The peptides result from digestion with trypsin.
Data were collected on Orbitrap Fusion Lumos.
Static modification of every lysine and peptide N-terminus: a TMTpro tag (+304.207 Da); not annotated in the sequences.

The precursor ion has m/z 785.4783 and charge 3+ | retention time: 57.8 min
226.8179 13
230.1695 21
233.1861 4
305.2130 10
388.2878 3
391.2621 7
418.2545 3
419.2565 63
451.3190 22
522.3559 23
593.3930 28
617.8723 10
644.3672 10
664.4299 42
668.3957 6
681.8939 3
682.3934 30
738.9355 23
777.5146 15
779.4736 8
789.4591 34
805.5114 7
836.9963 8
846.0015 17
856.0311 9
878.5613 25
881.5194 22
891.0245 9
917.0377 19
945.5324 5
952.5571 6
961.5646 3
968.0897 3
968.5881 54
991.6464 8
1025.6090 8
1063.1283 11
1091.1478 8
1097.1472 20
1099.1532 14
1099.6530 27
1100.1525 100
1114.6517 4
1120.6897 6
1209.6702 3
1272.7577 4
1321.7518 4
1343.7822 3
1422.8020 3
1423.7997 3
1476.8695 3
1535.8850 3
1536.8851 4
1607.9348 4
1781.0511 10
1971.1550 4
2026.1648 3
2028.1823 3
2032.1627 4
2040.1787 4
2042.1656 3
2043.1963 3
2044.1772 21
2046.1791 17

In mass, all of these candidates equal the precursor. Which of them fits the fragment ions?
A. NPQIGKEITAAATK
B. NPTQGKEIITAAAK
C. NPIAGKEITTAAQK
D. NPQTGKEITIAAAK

Result: D, NPQTGKEITIAAAK. Series b and y, matched ions: 6 for A, 18 for B, 4 for C and 22 for D.

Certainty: high
Peak labels:
451.3190	y1
522.3559	y2
593.3930	y3
664.4299	y4
777.5146	y5
878.5613	y6
991.6464	y7
1120.6897	y8
805.5114	y10^2
856.0311	y11^2
968.5881	y13^2
419.2565	b1
644.3672	b3
617.8723	b6^2
682.3934	b7^2
1476.8695	b8
738.9355	b8^2
789.4591	b9^2
846.0015	b10^2
881.5194	b11^2
917.0377	b12^2
952.5571	b13^2
836.9963	b10-H2O^2
391.2621	a1
779.4736	parent-H2O^3
945.5324	int. PQTGKE
305.2130	tag ion